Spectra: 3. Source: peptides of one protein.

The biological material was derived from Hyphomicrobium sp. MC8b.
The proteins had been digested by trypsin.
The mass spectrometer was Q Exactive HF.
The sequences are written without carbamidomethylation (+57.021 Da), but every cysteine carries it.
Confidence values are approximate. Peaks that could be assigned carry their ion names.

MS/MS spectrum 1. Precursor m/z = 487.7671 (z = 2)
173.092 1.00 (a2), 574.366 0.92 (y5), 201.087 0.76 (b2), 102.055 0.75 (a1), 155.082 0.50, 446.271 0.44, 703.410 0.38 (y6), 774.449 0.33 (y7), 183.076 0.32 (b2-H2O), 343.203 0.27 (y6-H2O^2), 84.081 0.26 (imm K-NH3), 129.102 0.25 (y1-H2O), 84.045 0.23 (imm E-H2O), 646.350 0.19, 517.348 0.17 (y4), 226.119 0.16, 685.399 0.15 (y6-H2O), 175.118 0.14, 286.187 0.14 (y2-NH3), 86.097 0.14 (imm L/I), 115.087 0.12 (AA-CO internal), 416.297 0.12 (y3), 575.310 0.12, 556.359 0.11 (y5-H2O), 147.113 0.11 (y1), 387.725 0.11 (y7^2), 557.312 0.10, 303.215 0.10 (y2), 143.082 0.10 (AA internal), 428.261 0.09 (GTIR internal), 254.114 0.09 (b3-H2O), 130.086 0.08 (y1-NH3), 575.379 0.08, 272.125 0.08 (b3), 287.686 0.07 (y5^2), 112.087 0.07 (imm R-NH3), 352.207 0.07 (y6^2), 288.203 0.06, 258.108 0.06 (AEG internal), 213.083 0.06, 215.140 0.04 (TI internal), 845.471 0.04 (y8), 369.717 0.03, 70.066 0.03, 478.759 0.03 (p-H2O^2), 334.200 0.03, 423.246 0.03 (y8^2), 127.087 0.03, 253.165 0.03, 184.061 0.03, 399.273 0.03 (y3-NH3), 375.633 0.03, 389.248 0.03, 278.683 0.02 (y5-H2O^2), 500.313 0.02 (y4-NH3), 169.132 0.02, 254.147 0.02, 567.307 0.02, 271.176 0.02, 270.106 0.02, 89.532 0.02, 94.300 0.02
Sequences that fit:
#1 EAAEGTIRK: 99%

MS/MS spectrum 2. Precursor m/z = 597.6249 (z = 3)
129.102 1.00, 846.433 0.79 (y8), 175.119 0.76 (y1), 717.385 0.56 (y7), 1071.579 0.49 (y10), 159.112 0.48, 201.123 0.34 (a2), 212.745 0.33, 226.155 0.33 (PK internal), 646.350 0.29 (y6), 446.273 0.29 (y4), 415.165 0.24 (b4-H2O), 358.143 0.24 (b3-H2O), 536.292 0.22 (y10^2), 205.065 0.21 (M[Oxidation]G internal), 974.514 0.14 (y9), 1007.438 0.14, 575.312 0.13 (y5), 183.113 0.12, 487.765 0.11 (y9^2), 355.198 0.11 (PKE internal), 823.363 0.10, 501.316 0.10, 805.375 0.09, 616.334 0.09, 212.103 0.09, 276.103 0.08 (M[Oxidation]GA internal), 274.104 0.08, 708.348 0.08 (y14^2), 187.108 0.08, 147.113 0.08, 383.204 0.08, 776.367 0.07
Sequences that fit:
#1 EVM[Oxidation]GATDPKEAAEGTIR: 99%

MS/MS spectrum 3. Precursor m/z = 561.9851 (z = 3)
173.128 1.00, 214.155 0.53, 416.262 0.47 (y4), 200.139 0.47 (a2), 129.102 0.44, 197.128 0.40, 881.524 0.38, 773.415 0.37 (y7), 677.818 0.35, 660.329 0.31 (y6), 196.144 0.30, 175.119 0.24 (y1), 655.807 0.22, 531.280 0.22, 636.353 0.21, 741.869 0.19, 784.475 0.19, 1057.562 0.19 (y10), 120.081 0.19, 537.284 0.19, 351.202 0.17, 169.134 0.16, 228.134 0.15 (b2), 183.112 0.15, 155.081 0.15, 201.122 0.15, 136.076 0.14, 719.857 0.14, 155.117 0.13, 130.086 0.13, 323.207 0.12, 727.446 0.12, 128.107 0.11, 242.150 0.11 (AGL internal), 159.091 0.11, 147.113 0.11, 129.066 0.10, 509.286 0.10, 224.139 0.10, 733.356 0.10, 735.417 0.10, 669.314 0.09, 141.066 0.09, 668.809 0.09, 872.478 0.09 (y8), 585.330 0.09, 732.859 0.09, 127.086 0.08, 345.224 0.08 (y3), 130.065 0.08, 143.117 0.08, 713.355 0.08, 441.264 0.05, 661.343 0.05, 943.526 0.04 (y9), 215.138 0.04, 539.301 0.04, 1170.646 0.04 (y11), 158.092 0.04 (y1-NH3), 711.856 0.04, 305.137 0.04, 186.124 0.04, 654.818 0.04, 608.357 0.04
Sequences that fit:
#1 NLTGKINAVIEDAGLR: 99%

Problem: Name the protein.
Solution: Nucleoside diphosphate kinase (ndk, A0A1I7NQA4, Hyphomicrobium facile).

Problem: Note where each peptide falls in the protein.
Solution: NLTGKINAVIEDAGLR (18-33), EVMGATDPKEAAEGTIR (88-104), EAAEGTIRK (97-105).

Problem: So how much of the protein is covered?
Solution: Together they cover 34 out of 140 residues (24%).